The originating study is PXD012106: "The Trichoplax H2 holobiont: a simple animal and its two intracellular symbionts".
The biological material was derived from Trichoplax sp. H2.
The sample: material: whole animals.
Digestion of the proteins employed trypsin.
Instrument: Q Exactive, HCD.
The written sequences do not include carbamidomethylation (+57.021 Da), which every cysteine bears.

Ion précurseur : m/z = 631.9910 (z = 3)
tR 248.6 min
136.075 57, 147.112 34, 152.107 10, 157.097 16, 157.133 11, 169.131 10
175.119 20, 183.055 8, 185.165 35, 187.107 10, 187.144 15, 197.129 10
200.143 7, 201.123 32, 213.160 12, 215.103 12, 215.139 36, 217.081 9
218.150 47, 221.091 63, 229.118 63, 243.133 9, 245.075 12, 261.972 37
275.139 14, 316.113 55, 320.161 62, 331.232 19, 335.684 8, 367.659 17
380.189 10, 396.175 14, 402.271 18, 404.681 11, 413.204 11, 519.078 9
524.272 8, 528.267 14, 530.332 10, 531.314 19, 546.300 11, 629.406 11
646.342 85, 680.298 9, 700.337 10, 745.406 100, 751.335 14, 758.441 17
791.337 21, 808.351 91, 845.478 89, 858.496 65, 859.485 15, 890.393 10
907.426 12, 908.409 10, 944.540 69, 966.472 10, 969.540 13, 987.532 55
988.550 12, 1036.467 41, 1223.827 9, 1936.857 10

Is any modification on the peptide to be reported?
No, none to report.

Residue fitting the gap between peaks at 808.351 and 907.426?
Delta = 99.075; match: valine (V) (residue mass 99.068).

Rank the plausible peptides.
#1 ELHDANAGVELVDEALAK (prob. 0.99)

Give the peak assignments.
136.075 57 ?, 147.112 34 y1, 152.107 10 ?, 157.097 16 int. GV, 157.133 11 ?, 169.131 10 ?
175.119 20 ?, 183.055 8 ?, 185.165 35 int. LV-CO, 187.107 10 int. VD-CO, 187.144 15 ?, 197.129 10 ?
200.143 7 ?, 201.123 32 y2-NH3, 213.160 12 int. LV, 215.103 12 int. VD, 215.139 36 a2, 217.081 9 int. DE-CO
218.150 47 y2, 221.091 63 ?, 229.118 63 int. VE, 243.133 9 b2, 245.075 12 int. DE, 261.972 37 ?
275.139 14 ?, 316.113 55 int. DEA, 320.161 62 ?, 331.232 19 y3, 335.684 8 ?, 367.659 17 b7-NH3++
380.189 10 b3, 396.175 14 ?, 402.271 18 y4, 404.681 11 b8++, 413.204 11 ?, 519.078 9 ?
524.272 8 ?, 528.267 14 ?, 530.332 10 ?, 531.314 19 y5, 546.300 11 ?, 629.406 11 ?
646.342 85 y6, 680.298 9 b6, 700.337 10 ?, 745.406 100 y7, 751.335 14 b7, 758.441 17 ?
791.337 21 b8-NH3, 808.351 91 b8, 845.478 89 ?, 858.496 65 y8, 859.485 15 ?, 890.393 10 b9-NH3
907.426 12 b9, 908.409 10 ?, 944.540 69 ?, 966.472 10 ?, 969.540 13 ?, 987.532 55 y9
988.550 12 ?, 1036.467 41 b10, 1223.827 9 ?, 1936.857 10 ?

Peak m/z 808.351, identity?
The peak at m/z 808.351 is assigned to b8, which represents the first 8 residues (ELHDANAG), charge 1+.

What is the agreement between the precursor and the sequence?
The theoretical value, m/z 631.9899, yields a relative error of +1.7 ppm.

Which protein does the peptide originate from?
HP domain-containing protein (TRIADDRAFT_54421, B3RRZ6, Trichoplax adhaerens), residues 755 to 772.

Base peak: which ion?
The peak at m/z 745.406 belongs to y7, i.e. the last 7 residues (VDEALAK), charge 1+.